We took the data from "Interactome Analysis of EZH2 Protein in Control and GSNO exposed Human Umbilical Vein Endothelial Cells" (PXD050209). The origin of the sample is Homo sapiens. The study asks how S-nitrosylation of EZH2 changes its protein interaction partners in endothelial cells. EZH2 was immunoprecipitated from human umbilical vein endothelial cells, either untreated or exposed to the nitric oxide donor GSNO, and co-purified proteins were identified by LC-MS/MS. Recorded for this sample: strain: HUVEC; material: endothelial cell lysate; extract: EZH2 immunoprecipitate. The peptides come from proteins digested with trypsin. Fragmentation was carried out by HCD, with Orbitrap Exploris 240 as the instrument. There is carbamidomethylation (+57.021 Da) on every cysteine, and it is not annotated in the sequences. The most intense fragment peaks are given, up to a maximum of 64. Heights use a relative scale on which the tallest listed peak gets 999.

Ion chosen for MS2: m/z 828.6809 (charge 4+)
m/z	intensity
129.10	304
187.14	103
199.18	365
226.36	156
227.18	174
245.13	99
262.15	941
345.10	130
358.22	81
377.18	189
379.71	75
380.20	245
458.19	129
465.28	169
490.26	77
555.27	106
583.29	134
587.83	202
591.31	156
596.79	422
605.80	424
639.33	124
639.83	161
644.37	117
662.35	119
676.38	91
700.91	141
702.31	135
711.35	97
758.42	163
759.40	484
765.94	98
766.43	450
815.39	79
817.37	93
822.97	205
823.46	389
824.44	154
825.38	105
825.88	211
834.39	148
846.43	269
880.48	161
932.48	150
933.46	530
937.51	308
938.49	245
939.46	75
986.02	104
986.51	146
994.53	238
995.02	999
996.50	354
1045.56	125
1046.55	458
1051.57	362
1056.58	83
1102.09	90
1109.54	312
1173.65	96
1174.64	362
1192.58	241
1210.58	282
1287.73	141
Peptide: IITHPNFN[Deamidated]GNTLDNDIMLIKLSSPATLN[Deamidated]SR
Certainty: 90%
Molecular formula: C144H235N39O48S | Calculated monoisotopic mass: 3310.6867 Da | Mass error: +2.3 ppm | Share of listed intensity explained: 75% | Bond coverage: 22 of 29 | Protein: Trypsin (P00761) | Observed mass: 3310.694 Da
Fragment ions: a2 = 199.18; b2 = 227.18; internal IM = 245.13; y2 = 262.15; internal DND = 345.10; internal IML = 358.22; y3 = 377.18; y7 2+ = 380.20; internal LDND = 458.19; b4 = 465.28; y4 = 490.26; b10 2+ = 555.27; y11 2+ = 587.83; y5 = 591.31; b11-H2O 2+ = 596.79; b11 2+ = 605.80; y12 2+ = 644.37; y6 = 662.35; b6 = 676.38; y13 2+ = 700.91; y7 = 759.40; y14 2+ = 766.43; y15 2+ = 822.97; b15-H2O 2+ = 825.38; b15-NH3 2+ = 825.88; b15 2+ = 834.39; y8 = 846.43; y16 2+ = 880.48; y9 = 933.46; y17 2+ = 937.51; y18-H2O 2+ = 986.02; y18-NH3 2+ = 986.51; y18 2+ = 995.02; y10 = 1046.55; y19 2+ = 1051.57; y20 2+ = 1102.09; b10 = 1109.54; y11 = 1174.64; b11-H2O = 1192.58; b11 = 1210.58; y12 = 1287.73